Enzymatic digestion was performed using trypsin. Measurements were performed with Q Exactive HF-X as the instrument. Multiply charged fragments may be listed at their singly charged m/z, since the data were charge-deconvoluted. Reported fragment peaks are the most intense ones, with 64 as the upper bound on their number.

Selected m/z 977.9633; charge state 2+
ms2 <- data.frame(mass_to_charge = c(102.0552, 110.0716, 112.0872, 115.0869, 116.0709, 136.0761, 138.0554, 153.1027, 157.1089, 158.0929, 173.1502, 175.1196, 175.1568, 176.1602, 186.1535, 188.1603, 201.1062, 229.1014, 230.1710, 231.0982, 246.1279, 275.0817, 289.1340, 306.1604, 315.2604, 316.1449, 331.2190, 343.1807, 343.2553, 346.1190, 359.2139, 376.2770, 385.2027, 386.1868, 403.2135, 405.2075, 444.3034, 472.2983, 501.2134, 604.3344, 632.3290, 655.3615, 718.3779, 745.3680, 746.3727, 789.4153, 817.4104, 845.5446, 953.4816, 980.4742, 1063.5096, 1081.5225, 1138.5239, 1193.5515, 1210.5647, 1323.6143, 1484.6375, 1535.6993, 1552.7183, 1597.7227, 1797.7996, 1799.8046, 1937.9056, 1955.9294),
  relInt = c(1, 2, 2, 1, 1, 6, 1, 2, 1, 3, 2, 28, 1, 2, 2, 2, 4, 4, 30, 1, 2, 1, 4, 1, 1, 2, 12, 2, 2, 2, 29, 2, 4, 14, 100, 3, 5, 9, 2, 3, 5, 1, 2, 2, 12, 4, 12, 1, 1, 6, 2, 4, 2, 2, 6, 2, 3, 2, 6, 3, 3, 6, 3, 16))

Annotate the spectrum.
175.12 is y1; 306.16 is y2; 403.21 is y3; 745.37 is y6; 1138.52 is y9; 1323.61 is y11; 359.21 is b1; 472.30 is b2; 632.33 is b3; 746.37 is b4; 817.41 is b5; 980.47 is b6; 1081.52 is b7; 1210.56 is b8; 1552.72 is b11; 157.11 is y1-H2O; 158.09 is y1-NH3; 289.13 is y2-NH3; 385.20 is y3-H2O; 386.19 is y3-NH3; 501.21 is y4-NH3; 1063.51 is b7-H2O; 1535.70 is b11-NH3; 331.22 is a1; 444.30 is a2; 604.33 is a3; 718.38 is a4; 789.42 is a5; 201.11 is int(PM-CO); 229.10 is int(PM); 231.10 is int(TE); 275.08 is int(C(cam)N); 346.12 is int(C(cam)NA); 102.06 is imm E; 112.09 is imm R-NH3; 136.08 is imm Y; 230.17 is intact tag

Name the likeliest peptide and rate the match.
(tmt)-EIC(cam)NAYTELNDPMR (almost certain, 99%)